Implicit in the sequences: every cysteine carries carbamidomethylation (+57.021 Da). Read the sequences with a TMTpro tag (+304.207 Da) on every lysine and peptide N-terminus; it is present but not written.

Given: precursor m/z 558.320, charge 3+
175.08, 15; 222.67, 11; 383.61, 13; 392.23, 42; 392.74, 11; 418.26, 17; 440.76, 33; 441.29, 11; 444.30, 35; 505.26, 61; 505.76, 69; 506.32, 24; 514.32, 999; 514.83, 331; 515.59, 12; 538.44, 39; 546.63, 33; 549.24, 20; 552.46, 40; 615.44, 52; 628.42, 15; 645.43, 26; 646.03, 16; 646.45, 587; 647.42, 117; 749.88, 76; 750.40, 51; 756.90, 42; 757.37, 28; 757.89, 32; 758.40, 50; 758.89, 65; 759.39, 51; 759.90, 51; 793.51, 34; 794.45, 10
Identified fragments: y8^2 or b6^2 (514.32), b3 or y5 (646.45), b10^2 (749.88), b8^2 (615.44), y6^2 (392.23), p-H2O^3 (552.46), y3 (444.30), b4 (793.51), y7^2 (440.76), b4+i (794.45)
Rank 1: ILDFPHSDLRR [almost certain]
Formula: C69[13C]7H122N20[15N]2O20
Calculated mass: 1671.9381 Da
Explained intensity: 61%
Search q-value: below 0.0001
Protein match: NAD-dependent glyceraldehyde-3-phosphate dehydrogenase (KY5_1871c, A0A291Q5A1)
Taxon: Streptomyces formicae
Order not fixed by the main ion series: I1-F4, H6-D8, L9-R10

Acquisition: Material from Streptomyces formicae was analysed. Sample conditions: material: whole-cell biomass; medium: SFM agar; time: 5 days growth. Cleaved with trypsin. The instrument was Orbitrap Eclipse, and the fragmentation method was CID. Fragment tolerance: 0.5 m/z.